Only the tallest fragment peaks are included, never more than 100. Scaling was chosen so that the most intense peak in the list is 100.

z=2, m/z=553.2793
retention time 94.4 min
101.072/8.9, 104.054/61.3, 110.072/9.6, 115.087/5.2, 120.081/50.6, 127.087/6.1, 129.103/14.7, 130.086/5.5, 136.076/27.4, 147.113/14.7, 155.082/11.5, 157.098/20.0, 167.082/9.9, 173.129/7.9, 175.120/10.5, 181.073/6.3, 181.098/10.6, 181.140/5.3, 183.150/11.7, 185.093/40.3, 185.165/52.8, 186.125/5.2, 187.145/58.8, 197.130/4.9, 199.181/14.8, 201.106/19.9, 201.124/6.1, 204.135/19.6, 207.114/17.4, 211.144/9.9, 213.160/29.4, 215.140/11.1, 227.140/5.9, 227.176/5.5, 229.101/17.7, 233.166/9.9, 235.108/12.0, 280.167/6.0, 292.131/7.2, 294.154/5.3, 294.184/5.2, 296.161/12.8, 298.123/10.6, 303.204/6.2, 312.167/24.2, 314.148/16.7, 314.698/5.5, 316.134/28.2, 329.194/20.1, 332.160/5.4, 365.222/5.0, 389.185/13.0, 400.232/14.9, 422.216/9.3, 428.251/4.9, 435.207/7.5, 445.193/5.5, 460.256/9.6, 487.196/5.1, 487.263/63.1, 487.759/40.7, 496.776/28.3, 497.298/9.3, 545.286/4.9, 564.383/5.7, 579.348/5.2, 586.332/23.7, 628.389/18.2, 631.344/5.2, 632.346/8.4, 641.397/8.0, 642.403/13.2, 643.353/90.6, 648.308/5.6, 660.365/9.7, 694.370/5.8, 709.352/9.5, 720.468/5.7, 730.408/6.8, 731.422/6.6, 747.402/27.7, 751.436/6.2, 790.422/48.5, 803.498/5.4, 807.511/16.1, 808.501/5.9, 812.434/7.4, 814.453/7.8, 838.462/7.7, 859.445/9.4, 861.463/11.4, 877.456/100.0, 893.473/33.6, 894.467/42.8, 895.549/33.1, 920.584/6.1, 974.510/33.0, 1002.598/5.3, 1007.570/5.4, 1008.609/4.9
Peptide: MPSFGVSAPGR
Est. probability: 0.99
Elemental formula: C48H76N14O14S
Theoretical neutral mass: 1104.5386 Da
Intensity explained: 50%
Bonds covered: 9 of 10
Protein: Protein AHNAK2 (AHNAK2, Q8IVF2)
Organism: Homo sapiens
Observed mass: 1104.544 Da
Residues the ladder does not order: P9-G10
Peak assignments: 175.12 is y(1)+, 329.19 is y(3)+, 400.23 is y(4)+, 487.26 is y(5)+, 586.33 is y(6)+, 643.35 is y(7)+, 790.42 is y(8)+, 877.46 is y(9)+, 974.51 is y(10)+, 487.76 is y(10)++, 229.10 is b(2)+, 316.13 is b(3)+, 312.17 is y(3)-NH3+, 859.45 is y(9)-H2O+, 298.12 is b(3)-H2O+, 445.19 is b(4)-H2O+, 201.11 is a(2)+, 127.09 is int(PG-CO), 129.10 is int(GV-CO), 155.08 is int(PG), 157.10 is int(GV), 167.08 is int(PS-H2O), 185.09 is int(PS), 207.11 is int(SF-CO), 235.11 is int(SF), 292.13 is int(SFG), 332.16 is int(PSF), 389.19 is int(PSFG), 104.05 is M immonium, 120.08 is F immonium

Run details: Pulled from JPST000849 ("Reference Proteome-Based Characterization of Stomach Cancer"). The biological source of the sample is Homo sapiens. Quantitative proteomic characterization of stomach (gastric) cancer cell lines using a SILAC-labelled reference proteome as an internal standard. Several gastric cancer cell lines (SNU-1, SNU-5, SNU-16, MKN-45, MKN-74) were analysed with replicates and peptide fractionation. Recorded for this sample: strain: MKN-74; material: cells; health: stomach cancer; fraction: fraction 7. Digestion was done with trypsin. The measurements used Q Exactive as the mass spectrometer and HCD for fragmentation.